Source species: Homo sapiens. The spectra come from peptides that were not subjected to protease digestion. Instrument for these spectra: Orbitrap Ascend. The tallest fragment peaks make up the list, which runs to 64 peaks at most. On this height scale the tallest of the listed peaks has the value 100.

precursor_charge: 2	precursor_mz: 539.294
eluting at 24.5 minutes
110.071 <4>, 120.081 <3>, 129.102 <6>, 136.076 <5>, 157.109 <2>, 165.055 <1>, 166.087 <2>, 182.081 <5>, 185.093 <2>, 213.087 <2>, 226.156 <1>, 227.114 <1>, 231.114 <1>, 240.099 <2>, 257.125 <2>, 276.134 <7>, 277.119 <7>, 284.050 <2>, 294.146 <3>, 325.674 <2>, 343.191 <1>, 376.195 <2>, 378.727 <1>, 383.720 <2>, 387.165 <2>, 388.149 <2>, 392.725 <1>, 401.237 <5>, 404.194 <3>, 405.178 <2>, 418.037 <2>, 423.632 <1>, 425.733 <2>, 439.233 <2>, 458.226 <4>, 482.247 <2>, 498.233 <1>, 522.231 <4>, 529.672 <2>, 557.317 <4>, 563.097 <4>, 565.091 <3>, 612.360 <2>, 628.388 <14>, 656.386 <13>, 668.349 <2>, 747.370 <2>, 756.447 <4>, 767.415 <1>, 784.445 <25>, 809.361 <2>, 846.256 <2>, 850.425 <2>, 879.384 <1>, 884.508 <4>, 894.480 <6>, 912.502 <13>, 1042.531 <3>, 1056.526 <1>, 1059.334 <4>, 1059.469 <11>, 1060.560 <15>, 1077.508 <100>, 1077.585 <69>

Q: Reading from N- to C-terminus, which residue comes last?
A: F, phenylalanine.

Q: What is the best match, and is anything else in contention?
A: RKGNTVQQF
Conf.: 99%

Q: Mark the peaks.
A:
- 120.081: imm F
- 166.087: y1
- 276.134: y2-H2O
- 277.119: y2-NH3
- 294.146: y2
- 383.720: b7-H2O++
- 392.725: b7++
- 404.194: y3-H2O
- 405.178: y3-NH3
- 557.317: b5
- 628.388: a6
- 656.386: b6
- 756.447: a7
- 767.415: b7-NH3
- 784.445: b7
- 884.508: a8
- 912.502: b8
- 1077.585: prec

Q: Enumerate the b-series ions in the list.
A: b5, b6, b7 and b8.

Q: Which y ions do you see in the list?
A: y1 and y2.

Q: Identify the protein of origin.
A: Protein FAM50B (FAM50B, Q9Y247), residues 204 to 212.